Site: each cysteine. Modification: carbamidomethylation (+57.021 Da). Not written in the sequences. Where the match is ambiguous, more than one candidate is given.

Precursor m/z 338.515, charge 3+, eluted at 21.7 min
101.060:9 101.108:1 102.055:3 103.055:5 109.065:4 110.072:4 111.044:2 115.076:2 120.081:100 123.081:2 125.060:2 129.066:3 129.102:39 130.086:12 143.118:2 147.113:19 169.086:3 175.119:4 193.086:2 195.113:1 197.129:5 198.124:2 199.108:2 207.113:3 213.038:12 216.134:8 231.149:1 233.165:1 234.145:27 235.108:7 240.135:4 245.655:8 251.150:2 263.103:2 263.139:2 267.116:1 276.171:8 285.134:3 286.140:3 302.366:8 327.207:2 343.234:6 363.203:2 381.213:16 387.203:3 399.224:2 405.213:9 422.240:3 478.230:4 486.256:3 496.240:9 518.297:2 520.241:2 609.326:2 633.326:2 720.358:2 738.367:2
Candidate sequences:
* FKEIDFSK, probability 0.99
Formula: C48H72N10O14 | Monoisotopic mass: 1012.5229 Da | Cleavages seen: 6 of 7 | Precursor neutral mass: 1012.523 Da | Stretches of unproven order: F1-K2
Ion assignments:
101.060 9 unassigned
101.108 1 imm. K
102.055 3 imm. E
103.055 5 unassigned
109.065 4 unassigned
110.072 4 unassigned
111.044 2 unassigned
115.076 2 unassigned
120.081 100 imm. F
123.081 2 unassigned
125.060 2 unassigned
129.066 3 unassigned
129.102 39 y1-H2O
130.086 12 y1-NH3
143.118 2 unassigned
147.113 19 y1
169.086 3 unassigned
175.119 4 unassigned
193.086 2 unassigned
195.113 1 unassigned
197.129 5 unassigned
198.124 2 unassigned
199.108 2 unassigned
207.113 3 internal FS-CO
213.038 12 unassigned
216.134 8 y2-H2O
231.149 1 unassigned
233.165 1 unassigned
234.145 27 y2
235.108 7 internal FS
240.135 4 unassigned
245.655 8 unassigned
251.150 2 unassigned
263.103 2 internal DF
263.139 2 unassigned
267.116 1 unassigned
276.171 8 b2
285.134 3 unassigned
286.140 3 unassigned
302.366 8 unassigned
327.207 2 unassigned
343.234 6 unassigned
363.203 2 y3-H2O
381.213 16 y3
387.203 3 b3-H2O
399.224 2 unassigned
405.213 9 b3
422.240 3 unassigned
478.230 4 y4-H2O
486.256 3 internal KEID
496.240 9 y4
518.297 2 b4
520.241 2 unassigned
609.326 2 y5
633.326 2 b5
720.358 2 y6-H2O
738.367 2 y6

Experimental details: In terms of species, the sample is from Legionella pneumophila. The peptides come from proteins digested with trypsin. MS instrument: Q Exactive | fragmentation: HCD.